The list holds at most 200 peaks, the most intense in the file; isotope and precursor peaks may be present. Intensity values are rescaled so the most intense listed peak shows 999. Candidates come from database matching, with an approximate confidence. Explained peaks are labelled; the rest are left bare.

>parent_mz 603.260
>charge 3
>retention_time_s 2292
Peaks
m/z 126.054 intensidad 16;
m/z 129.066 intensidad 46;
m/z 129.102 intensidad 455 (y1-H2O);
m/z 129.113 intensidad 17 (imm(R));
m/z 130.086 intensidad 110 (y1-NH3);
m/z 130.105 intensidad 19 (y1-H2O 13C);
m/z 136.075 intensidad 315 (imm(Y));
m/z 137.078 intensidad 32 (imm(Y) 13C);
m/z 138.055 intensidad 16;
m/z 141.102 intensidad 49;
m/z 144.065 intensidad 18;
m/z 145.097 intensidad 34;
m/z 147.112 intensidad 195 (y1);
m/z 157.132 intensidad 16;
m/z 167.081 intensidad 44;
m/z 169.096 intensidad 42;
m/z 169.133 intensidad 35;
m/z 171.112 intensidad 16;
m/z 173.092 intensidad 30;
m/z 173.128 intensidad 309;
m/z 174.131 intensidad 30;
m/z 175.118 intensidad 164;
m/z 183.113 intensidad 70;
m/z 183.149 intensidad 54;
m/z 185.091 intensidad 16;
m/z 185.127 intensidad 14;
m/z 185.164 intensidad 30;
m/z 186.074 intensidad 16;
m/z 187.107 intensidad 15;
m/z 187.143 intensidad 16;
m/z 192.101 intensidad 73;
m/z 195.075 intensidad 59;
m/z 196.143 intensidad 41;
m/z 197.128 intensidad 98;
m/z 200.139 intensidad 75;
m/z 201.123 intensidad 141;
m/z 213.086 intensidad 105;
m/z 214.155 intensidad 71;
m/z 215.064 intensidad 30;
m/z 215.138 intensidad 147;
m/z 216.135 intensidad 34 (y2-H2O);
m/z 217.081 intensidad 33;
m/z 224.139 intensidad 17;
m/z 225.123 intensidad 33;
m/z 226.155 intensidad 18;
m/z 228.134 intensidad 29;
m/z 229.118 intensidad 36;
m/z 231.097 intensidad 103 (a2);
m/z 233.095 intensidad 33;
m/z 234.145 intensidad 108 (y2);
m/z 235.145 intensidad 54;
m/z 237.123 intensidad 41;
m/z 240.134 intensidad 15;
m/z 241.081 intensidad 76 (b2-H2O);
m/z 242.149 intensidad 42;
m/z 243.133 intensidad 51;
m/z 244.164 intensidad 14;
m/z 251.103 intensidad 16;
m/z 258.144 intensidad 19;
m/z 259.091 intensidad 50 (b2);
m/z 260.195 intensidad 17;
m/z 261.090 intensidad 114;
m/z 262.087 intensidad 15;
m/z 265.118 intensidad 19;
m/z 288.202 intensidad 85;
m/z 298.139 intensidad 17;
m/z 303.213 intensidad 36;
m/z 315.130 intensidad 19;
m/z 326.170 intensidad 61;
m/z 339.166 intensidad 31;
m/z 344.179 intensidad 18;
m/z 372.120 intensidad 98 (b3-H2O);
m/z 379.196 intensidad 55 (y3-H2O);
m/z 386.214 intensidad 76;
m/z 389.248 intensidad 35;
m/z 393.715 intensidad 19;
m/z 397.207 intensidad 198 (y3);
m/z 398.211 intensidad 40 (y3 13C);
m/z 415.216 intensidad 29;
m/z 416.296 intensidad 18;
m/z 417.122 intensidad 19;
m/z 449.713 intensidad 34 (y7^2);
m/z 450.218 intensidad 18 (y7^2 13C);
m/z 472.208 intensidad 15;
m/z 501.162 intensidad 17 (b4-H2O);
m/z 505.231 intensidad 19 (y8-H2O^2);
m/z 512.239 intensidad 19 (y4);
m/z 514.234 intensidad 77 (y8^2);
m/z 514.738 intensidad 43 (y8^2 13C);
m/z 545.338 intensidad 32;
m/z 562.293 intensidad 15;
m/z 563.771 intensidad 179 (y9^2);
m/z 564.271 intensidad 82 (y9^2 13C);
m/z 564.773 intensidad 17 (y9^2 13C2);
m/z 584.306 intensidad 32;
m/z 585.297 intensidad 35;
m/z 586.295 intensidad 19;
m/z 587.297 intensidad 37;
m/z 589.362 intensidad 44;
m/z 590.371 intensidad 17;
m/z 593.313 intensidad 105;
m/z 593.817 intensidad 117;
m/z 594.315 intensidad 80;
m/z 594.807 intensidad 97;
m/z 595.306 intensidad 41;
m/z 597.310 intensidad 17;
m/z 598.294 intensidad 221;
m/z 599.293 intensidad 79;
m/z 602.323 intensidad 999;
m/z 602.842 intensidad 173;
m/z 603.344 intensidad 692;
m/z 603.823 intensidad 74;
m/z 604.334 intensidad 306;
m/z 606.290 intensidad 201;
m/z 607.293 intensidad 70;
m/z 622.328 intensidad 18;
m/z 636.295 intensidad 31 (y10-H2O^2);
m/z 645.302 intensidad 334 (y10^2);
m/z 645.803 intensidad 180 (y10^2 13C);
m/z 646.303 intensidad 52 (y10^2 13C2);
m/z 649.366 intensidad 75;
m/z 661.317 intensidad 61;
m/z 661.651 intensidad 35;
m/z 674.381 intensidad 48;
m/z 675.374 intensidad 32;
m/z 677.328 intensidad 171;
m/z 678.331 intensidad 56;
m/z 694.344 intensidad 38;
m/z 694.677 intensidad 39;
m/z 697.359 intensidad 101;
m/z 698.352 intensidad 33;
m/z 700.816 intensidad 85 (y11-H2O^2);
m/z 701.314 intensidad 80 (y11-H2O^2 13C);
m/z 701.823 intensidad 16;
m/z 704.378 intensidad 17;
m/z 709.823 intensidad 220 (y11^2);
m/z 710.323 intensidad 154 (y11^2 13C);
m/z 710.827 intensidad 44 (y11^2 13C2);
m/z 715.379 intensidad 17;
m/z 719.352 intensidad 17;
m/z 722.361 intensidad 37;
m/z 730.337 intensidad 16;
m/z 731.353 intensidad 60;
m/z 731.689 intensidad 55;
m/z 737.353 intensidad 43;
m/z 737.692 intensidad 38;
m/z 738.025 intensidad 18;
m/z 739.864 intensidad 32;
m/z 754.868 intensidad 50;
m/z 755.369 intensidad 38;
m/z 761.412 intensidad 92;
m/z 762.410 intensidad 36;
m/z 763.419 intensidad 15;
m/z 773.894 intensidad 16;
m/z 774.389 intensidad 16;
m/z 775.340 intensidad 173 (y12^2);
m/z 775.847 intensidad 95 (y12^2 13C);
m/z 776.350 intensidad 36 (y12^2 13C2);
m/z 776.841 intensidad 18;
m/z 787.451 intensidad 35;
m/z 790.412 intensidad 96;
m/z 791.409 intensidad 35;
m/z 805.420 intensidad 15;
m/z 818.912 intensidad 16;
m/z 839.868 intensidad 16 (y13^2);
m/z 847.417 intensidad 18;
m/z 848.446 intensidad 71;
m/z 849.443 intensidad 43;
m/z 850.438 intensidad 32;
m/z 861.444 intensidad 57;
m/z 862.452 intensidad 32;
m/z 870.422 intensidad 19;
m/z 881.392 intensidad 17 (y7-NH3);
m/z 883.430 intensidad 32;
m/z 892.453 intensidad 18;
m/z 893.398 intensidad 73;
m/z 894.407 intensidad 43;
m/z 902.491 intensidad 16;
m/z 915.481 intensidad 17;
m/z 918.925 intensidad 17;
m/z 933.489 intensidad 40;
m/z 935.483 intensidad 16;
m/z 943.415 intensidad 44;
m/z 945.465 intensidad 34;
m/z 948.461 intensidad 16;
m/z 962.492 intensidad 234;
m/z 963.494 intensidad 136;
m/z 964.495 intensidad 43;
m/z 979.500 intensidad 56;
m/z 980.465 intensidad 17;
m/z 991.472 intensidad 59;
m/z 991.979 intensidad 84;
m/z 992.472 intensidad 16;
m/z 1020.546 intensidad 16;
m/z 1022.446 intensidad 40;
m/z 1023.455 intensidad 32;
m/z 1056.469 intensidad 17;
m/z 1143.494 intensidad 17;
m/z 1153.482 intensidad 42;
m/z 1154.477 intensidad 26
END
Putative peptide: EEMEYVERTEDYSK
Confidence: very strong, 99%
Chemical formula: C76H114N18O31S
Theoretical neutral mass: 1806.7618 Da
Explained intensity: 29%
Measured neutral mass: 1806.758 Da
Order not fixed by the main ion series: R8-E10
Probable second peptide in the scan: QINSGDSITIR [z=2] - 175.118 -> y1, 242.149 -> b2, 288.202 -> y2, 389.248 -> y3, 589.362 -> y5, 761.412 -> y7, 848.446 -> y8, 962.492 -> y9

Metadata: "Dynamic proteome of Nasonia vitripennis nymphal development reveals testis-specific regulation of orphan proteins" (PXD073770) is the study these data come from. The specimen is from Nasonia vitripennis. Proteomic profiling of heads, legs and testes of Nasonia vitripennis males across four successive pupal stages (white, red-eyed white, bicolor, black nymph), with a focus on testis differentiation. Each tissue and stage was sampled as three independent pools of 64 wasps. Tissues crushed in liquid nitrogen, lysed in PBS with 0.1% SDS and protease inhibitors; 15 µg short-run SDS-PAGE, single band in-gel reduced, alkylated, trypsin-digested; label-free nanoLC-MS/MS on Q Exactive HF. Protease for the digest: trypsin. Which instrument? Q Exactive HF.